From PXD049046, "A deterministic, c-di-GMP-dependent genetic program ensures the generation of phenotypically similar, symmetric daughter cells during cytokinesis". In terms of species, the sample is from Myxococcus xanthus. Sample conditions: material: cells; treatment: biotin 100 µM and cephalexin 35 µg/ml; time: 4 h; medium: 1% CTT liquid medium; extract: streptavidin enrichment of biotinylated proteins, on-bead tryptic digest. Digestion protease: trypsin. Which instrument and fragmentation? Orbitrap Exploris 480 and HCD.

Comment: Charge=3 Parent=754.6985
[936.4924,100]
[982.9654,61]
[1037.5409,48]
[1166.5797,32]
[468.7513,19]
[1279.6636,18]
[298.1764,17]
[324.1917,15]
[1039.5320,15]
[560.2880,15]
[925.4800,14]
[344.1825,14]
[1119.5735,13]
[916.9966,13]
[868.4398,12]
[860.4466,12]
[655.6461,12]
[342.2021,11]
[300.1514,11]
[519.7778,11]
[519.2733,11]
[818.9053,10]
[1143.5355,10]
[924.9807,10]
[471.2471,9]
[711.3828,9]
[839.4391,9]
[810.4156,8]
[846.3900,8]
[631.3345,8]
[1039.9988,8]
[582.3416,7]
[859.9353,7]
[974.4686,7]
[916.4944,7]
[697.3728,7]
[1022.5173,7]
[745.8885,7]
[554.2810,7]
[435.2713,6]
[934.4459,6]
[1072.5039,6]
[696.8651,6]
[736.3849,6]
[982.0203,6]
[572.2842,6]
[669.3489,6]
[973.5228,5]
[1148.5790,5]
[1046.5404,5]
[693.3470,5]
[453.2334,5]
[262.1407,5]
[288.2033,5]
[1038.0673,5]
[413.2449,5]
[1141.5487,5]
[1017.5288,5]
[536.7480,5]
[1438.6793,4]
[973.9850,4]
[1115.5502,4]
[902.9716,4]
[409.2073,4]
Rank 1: SPLPSEVNPEAPSGLDQLFDK and a sodium ion in place of a proton (+21.982 Da), position not fixed by the fragments
P(correct): 0.40
Other possibilities: none
Interpreted peaks: y2 = 262.1407, b3 = 298.1764, y3 = 409.2073, y10++ = 560.2880, y18+++ = 655.6461, y7-H2O = 860.4466, y17++ = 934.4459, y18-NH3++ = 974.4686, y18++ = 982.9654, y9 = 1022.5173, b10 = 1072.5039, y10 = 1119.5735, b11 = 1143.5355, y13 = 1438.6793